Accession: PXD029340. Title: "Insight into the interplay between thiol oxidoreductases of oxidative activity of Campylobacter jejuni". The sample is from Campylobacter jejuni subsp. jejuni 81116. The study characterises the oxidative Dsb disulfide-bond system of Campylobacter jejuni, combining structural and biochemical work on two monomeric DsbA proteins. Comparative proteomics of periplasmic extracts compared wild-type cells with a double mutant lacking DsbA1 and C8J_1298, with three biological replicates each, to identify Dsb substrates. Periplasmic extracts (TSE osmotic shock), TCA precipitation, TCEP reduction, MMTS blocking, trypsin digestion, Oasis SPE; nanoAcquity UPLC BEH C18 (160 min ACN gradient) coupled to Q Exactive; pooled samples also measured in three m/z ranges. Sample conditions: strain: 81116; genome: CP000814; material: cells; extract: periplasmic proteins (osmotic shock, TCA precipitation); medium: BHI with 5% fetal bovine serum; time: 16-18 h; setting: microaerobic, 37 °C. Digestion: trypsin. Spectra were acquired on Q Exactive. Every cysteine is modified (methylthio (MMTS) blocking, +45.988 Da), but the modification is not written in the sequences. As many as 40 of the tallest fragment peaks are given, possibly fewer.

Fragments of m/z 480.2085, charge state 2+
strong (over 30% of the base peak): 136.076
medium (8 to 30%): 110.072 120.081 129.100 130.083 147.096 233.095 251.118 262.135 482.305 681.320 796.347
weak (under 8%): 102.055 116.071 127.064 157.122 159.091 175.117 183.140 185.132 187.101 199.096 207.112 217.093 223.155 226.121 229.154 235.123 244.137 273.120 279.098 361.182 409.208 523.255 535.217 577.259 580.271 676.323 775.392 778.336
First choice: YDTGNFDK
P(correct): 0.99
Other contenders: none close
Modifications: none
Molecular formula: C42H58N10O16
Calculated monoisotopic mass: 958.4032 Da
Precursor mass error: -0.8 ppm
Bonds covered: 5 of 7
Organism: Campylobacter jejuni
Measured neutral mass: 958.402 Da
Residues whose order the peaks leave open: F6-K8
Assigned peaks:
- y3, 409.208
- y4, 523.255
- y5, 580.271
- y6, 681.320
- y7, 796.347
- b2, 279.098
- y7-18, 778.336
- internal TGN, 273.120
- immonium F, 120.081
- immonium Y, 136.076